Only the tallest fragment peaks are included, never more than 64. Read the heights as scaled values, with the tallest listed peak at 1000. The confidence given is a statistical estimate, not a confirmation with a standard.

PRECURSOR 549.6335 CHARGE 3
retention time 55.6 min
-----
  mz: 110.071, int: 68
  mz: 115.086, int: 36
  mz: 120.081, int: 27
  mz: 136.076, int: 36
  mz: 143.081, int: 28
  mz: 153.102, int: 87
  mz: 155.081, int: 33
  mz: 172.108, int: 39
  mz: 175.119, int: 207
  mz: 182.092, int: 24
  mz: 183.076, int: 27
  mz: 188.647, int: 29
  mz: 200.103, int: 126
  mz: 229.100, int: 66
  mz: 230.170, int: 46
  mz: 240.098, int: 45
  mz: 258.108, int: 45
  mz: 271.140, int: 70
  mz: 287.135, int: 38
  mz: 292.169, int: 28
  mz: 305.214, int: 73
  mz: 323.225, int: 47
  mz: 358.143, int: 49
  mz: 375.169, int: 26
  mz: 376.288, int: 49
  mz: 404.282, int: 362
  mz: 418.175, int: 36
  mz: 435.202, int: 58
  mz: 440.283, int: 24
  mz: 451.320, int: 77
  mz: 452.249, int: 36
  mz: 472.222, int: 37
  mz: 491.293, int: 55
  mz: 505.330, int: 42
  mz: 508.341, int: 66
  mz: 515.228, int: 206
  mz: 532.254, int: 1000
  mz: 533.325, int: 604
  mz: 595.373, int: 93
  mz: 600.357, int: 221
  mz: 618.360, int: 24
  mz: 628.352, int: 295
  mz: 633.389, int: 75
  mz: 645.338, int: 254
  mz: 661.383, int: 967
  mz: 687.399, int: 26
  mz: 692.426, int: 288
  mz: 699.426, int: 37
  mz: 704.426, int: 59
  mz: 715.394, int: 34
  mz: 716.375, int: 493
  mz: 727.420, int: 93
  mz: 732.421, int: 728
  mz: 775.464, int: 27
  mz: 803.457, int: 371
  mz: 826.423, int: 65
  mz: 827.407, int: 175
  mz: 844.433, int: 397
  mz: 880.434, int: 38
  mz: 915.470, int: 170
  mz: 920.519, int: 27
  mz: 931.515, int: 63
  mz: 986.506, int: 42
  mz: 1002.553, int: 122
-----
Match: (+304.21)-VEQAAQAIPMER - high, 99%
Modifications: a TMTpro tag on the N-terminus | Precursor mass error: +0.3 ppm | Cleavages seen: 10 of 11 | Protein match: Amyloid beta precursor like protein 1 (Aplp1, A6J9X4) | Position in protein: 107-118 | Stretches of unproven order: M10-E11
Annotated peaks:
-----
  mz: 110.071, int: 68 unknown
  mz: 115.086, int: 36 internal AA-CO
  mz: 120.081, int: 27 unknown
  mz: 136.076, int: 36 unknown
  mz: 143.081, int: 28 internal AA
  mz: 153.102, int: 87 unknown
  mz: 155.081, int: 33 unknown
  mz: 172.108, int: 39 internal QA-CO
  mz: 175.119, int: 207 y1+
  mz: 182.092, int: 24 unknown
  mz: 183.076, int: 27 unknown
  mz: 188.647, int: 29 unknown
  mz: 200.103, int: 126 internal QA
  mz: 229.100, int: 66 internal PM
  mz: 230.170, int: 46 unknown
  mz: 240.098, int: 45 internal EQ-H2O
  mz: 258.108, int: 45 internal EQ
  mz: 271.140, int: 70 internal QAA
  mz: 287.135, int: 38 y2-NH3+
  mz: 292.169, int: 28 unknown
  mz: 305.214, int: 73 tag ion
  mz: 323.225, int: 47 unknown
  mz: 358.143, int: 49 internal PME
  mz: 375.169, int: 26 unknown
  mz: 376.288, int: 49 a1+
  mz: 404.282, int: 362 b1+
  mz: 418.175, int: 36 y3-NH3+
  mz: 435.202, int: 58 y3+
  mz: 440.283, int: 24 unknown
  mz: 451.320, int: 77 unknown
  mz: 452.249, int: 36 unknown
  mz: 472.222, int: 37 unknown
  mz: 491.293, int: 55 unknown
  mz: 505.330, int: 42 a2+
  mz: 508.341, int: 66 unknown
  mz: 515.228, int: 206 y4-NH3+
  mz: 532.254, int: 1000 y4+
  mz: 533.325, int: 604 b2+
  mz: 595.373, int: 93 unknown
  mz: 600.357, int: 221 unknown
  mz: 618.360, int: 24 unknown
  mz: 628.352, int: 295 unknown
  mz: 633.389, int: 75 a3+
  mz: 645.338, int: 254 y5+
  mz: 661.383, int: 967 b3+
  mz: 687.399, int: 26 unknown
  mz: 692.426, int: 288 unknown
  mz: 699.426, int: 37 unknown
  mz: 704.426, int: 59 a4+
  mz: 715.394, int: 34 b4-NH3+
  mz: 716.375, int: 493 y6+
  mz: 727.420, int: 93 unknown
  mz: 732.421, int: 728 b4+
  mz: 775.464, int: 27 a5+
  mz: 803.457, int: 371 b5+
  mz: 826.423, int: 65 y7-H2O+
  mz: 827.407, int: 175 y7-NH3+
  mz: 844.433, int: 397 y7+
  mz: 880.434, int: 38 unknown
  mz: 915.470, int: 170 y8+
  mz: 920.519, int: 27 unknown
  mz: 931.515, int: 63 b6+
  mz: 986.506, int: 42 y9+
  mz: 1002.553, int: 122 b7+
-----

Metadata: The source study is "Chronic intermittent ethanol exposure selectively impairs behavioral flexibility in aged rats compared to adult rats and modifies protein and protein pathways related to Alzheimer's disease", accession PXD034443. The specimen is from Rattus norvegicus. Recorded for this sample: material: hippocampus; time: young adult (8 weeks old at start); tmt mix: ethanol gavage and water gavage rats; fraction: 19. Proteins were subjected to digestion with trypsin. The measurements were made on Q Exactive HF.